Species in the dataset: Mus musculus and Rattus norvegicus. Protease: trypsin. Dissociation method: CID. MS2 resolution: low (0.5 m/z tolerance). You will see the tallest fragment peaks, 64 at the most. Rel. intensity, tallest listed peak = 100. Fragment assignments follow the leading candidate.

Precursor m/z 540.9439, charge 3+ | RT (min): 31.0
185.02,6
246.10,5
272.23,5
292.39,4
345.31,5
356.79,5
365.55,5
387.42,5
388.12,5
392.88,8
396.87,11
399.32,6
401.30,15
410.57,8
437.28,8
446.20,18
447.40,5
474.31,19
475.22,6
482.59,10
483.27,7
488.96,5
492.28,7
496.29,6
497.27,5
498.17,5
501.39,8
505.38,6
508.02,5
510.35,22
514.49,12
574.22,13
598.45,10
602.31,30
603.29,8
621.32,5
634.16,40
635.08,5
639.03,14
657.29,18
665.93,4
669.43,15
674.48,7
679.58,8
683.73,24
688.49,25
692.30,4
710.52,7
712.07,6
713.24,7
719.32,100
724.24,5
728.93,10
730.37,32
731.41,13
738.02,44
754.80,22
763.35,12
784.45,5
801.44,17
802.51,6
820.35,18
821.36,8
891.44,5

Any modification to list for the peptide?
No, none to report.

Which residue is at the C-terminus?
Lysine, K.

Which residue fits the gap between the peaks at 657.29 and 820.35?
The gap is 163.06, which matches tyrosine (Y), residue mass 163.06.

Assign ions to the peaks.
y2 +VK at 246.10, y3 +V at 345.31, y4 +E at 474.31, y5 +Q at 602.31, y6 +Q at 730.37, y7 +A at 801.44, y7++ at 401.30, y8++ +Y at 482.59, b5 at 399.32, b7 +EE at 657.29, b8 +Y at 820.35, b9 +A at 891.44, b9++ at 446.20, b10++ +Q at 510.35, b11++ +Q at 574.22, b12++ +E at 639.03, b13++ +V at 688.49, b14++ +V at 738.02, b14-H2O++ at 728.93, y4 isotope at 475.22, y5 isotope at 603.29, y6 isotope at 731.41, y7 isotope at 802.51, b8 isotope at 821.36

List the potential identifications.
1. KAAGAEEYAQQEVVK (99%)

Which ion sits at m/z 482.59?
Ion y8++ is the peak at m/z 482.59: the last 8 residues (YAQQEVVK), charge 2+.

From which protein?
2',3'-cyclic-nucleotide 3'-phosphodiesterase (Cnp, P16330, Mus musculus), residues 260 to 274.

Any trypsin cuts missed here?
1, located after K1.